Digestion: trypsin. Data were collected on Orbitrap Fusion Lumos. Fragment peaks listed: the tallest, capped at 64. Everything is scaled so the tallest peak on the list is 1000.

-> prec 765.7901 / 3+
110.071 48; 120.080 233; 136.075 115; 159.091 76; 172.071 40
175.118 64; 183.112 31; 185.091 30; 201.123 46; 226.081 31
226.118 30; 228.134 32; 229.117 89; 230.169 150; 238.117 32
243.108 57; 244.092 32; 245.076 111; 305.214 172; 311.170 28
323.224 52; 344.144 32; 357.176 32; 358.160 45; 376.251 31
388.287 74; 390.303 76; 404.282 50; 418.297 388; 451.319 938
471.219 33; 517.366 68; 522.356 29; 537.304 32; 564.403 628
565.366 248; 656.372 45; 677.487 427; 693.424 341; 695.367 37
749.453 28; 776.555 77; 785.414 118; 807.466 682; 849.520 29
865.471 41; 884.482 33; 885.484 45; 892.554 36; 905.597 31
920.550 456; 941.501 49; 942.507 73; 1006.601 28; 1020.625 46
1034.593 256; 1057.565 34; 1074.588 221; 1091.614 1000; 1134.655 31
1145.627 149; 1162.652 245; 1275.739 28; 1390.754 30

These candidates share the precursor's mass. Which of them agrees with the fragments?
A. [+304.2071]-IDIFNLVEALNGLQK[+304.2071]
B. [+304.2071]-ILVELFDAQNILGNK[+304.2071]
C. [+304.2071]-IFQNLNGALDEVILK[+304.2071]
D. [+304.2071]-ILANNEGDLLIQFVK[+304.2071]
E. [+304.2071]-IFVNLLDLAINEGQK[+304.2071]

(C)

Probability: 99%
Peak annotations: {"120.080": "imm F", "172.071": "internal NG", "201.123": "internal LD-CO", "228.134": "internal NL", "229.117": "internal LD", "243.108": "internal QN", "245.076": "internal DE", "305.214": "tag ion", "344.144": "internal DEV", "357.176": "internal GALD", "358.160": "internal LDE", "390.303": "a1", "418.297": "b1", "451.319": "y1", "564.403": "y2", "565.366": "b2", "677.487": "y3", "693.424": "b3", "776.555": "y4", "807.466": "b4", "892.554": "a5", "905.597": "y5", "920.550": "b5", "1006.601": "a6", "1020.625": "y6", "1034.593": "b6", "1074.588": "b7-NH3", "1091.614": "b7", "1134.655": "a8", "1145.627": "b8-NH3", "1162.652": "b8", "1275.739": "b9", "1390.754": "b10"}